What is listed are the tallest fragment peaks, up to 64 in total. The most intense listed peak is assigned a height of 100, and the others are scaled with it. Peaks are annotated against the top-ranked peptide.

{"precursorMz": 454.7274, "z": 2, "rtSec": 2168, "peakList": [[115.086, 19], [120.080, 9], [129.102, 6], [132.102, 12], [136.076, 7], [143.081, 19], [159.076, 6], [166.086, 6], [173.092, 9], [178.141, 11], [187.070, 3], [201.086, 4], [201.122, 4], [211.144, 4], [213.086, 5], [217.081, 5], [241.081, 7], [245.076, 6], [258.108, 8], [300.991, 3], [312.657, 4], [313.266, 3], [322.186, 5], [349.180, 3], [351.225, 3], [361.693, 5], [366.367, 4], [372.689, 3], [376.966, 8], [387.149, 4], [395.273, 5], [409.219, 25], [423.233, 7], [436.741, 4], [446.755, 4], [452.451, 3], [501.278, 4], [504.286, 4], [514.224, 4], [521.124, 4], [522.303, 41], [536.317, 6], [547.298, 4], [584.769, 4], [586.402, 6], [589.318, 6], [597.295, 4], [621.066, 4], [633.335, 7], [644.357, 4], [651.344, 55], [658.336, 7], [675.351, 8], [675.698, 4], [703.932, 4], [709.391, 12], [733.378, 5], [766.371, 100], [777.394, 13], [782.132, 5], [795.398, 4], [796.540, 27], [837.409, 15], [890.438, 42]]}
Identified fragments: 115.09 a2, 120.08 immonium F, 143.08 b2, 159.08 int(AD-CO), 166.09 y1, 187.07 int(AD), 201.12 int(IS), 217.08 int(DE-CO), 245.08 int(DE), 258.11 b3, 322.19 y2, 387.15 b4, 409.22 y3, 522.30 y4, 633.34 y5-H2O, 651.34 y5, 766.37 y6, 837.41 y7
Sequences that fit:
1. AADEISRF - very high
Modified residues: none
Chemical formula: C39H61N11O14
Intensity explained: 52%
Bonds covered: 7 of 7
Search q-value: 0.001
Source protein: Coiled-coil domain-containing protein 112 (CCDC112, Q8NEF3)
Protein positions: 351-358
Organism: Homo sapiens
Residues whose order the peaks leave open: none

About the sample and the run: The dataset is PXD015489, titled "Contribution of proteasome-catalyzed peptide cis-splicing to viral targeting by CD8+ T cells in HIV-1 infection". The origin of the sample is Homo sapiens. The sample: strain: C8166; material: T cell line cells; treatment: HIV-1 IIIB infection; extract: HLA class I-bound peptides (W6/32 immunoprecipitation). The peptides were measured without protease digestion. Measured on Orbitrap Fusion Lumos.